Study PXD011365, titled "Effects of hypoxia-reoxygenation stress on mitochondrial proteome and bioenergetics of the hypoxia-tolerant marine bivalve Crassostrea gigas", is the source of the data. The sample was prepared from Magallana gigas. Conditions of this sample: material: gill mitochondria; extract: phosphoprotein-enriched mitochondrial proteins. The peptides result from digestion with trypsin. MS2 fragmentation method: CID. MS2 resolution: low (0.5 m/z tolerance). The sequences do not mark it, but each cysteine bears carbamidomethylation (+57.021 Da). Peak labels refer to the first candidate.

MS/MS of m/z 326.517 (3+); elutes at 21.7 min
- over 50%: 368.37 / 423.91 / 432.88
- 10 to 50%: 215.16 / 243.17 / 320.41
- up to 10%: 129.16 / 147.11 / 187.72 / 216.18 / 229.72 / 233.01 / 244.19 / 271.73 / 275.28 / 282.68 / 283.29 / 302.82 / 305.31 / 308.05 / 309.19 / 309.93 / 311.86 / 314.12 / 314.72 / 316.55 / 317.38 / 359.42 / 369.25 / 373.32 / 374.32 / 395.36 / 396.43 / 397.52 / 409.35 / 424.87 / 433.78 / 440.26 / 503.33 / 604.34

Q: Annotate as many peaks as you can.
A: 187.72 y3^2+ or b3^2+; 215.16 a2; 243.17 b2; 320.41 parent-H2O^3+; 368.37 y6^2+; 423.91 y7-H2O^2+; 432.88 y7^2+; 503.33 y4

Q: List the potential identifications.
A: IEMTEVKK (99%)